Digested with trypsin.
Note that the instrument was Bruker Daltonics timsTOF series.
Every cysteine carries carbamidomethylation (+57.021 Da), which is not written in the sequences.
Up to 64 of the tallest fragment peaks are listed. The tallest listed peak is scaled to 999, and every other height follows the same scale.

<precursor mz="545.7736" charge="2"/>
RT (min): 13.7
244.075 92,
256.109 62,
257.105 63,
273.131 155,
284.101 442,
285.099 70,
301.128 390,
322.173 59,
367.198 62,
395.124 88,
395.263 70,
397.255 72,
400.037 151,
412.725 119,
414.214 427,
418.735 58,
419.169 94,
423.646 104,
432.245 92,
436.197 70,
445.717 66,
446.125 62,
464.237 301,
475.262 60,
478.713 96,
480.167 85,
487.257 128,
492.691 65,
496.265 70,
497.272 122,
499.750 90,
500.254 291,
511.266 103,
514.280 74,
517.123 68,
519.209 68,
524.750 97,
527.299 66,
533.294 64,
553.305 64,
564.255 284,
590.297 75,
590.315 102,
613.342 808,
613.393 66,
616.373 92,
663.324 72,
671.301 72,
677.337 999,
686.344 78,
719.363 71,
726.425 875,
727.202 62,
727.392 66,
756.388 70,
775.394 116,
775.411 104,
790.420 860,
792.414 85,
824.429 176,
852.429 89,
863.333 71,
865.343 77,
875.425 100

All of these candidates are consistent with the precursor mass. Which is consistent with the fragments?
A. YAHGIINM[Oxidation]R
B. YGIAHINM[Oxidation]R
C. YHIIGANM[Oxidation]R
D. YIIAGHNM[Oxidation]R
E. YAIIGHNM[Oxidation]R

Candidate C, YHIIGANM[Oxidation]R.

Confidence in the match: very strong
Marked peaks: y6 (677.337) | y7-CH4SO (726.425) | y7 (790.420) | y6-CH4SO (613.342) | b3 (414.214) | b2 (301.128) | y8++ (464.237) | y5-CH4SO (500.254) | y5 (564.255) | a2 (273.131) | y3-NH3 (419.169) | y8-CH4SO++ (432.245) | b8-CH4SO (852.429) | y3 (436.197) | b4 (527.299)